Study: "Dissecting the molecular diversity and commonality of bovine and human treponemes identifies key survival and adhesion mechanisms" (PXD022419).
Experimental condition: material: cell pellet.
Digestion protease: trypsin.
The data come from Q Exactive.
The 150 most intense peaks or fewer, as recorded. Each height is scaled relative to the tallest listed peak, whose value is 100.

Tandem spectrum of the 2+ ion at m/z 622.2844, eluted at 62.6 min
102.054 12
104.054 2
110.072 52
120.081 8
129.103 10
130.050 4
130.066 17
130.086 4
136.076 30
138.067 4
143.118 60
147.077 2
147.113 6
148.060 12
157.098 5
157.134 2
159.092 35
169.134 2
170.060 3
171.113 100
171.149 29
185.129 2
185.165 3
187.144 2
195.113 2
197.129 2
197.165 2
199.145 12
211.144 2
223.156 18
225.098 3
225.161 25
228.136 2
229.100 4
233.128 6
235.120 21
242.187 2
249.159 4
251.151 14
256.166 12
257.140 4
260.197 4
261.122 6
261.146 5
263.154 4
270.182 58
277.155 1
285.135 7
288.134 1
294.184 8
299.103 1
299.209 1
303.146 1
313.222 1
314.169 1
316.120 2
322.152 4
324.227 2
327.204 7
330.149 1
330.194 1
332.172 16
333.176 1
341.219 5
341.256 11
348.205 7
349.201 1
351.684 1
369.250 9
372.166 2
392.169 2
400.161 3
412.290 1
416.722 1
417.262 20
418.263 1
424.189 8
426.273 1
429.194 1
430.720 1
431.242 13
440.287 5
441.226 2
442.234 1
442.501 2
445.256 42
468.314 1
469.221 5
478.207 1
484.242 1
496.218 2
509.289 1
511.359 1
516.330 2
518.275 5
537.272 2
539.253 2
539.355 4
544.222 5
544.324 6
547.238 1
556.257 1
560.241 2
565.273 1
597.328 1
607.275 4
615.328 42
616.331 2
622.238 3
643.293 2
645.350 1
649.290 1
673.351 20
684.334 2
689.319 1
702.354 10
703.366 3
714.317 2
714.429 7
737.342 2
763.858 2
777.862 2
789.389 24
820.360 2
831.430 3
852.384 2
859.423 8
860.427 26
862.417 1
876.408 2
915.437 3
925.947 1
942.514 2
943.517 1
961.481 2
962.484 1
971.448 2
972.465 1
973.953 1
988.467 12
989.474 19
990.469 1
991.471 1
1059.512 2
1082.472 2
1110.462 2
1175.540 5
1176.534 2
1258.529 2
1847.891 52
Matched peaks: 148.060 y_1 +E; 261.146 y_2 +I; 684.334 y_5 +PYY; 185.129 b_2 +IA; 314.169 b_3 +E; 429.194 b_4 +D; 560.241 b_5 +M; 820.360 b_7 +PY; 130.050 y_1-H2O; 157.134 a_2; 102.054 imm(E); 104.054 imm(M); 136.076 imm(Y)
Peptide: IAEDMPYYIE
Confidence: 90%
Mods: none | Molecular formula: C57H82N10O19S | Theoretical neutral mass: 1242.5478 Da | Explained intensity: 7% | Bonds covered: 7 of 9 | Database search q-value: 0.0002 | Neutral mass: 1242.554 Da
Probably mixed in: VAVVGLVPPHIPMWEASSPSHFK, charge 4, m/z 622.08; its peaks: 147.113 y_1; 171.113 b_2; 270.182 b_3; 294.184 y_2; 369.250 b_4; 426.273 b_5; 431.242 y_3; 518.275 y_4; 539.355 b_6; 615.328 y_5; 789.389 y_7; 860.427 y_8; 989.474 y_9; 1847.891 y_16